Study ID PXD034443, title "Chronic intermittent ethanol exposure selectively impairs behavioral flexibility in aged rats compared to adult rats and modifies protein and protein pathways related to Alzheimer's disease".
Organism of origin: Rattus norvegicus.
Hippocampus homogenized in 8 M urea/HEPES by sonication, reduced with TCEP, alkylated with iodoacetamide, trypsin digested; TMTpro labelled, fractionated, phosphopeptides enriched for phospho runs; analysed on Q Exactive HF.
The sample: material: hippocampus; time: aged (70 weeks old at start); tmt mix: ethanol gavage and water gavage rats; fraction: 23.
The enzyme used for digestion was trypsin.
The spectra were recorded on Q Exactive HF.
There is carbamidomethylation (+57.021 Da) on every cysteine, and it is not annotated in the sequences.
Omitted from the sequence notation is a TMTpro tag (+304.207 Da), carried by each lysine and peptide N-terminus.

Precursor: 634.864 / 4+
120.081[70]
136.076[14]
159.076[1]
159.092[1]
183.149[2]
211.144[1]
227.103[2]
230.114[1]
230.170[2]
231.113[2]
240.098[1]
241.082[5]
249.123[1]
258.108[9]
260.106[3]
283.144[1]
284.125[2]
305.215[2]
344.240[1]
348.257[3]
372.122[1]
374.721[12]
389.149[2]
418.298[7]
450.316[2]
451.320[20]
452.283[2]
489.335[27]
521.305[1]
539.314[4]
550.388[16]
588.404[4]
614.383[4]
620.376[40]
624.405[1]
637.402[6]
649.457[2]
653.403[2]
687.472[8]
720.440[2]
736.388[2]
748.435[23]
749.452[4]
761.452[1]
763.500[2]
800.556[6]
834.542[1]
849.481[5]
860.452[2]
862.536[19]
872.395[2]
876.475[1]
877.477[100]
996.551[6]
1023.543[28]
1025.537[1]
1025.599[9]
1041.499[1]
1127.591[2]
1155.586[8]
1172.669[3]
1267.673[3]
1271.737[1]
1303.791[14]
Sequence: FSLPLYFVSAADGTNVVK (99%)
Formula: C107[13C]14H188N22[15N]4O32
Theoretical neutral mass: 2535.4234 Da
Observed mass: 2535.427 Da
Residues the ladder does not order: L3-P4, S9-T14
Interpreted peaks:
- imm(F), 120.081
- imm(Y), 136.076
- int(SAA), 230.114
- int(AAD), 258.108
- intact tag, 305.215
- y1, 451.320
- b1, 452.283
- b2-18, 521.305
- b2, 539.314
- y2, 550.388
- a3, 624.405
- y3, 649.457
- b4, 749.452
- y4, 763.500
- a5, 834.542
- b5, 862.536
- b6, 1025.599
- b7, 1172.669
- b8, 1271.737
Probable co-eluting peptide: ALVVLVENFYK (3+), giving b2 489.335, b3 588.404, y2 614.383, b4 687.472, y3 761.452, b5 800.556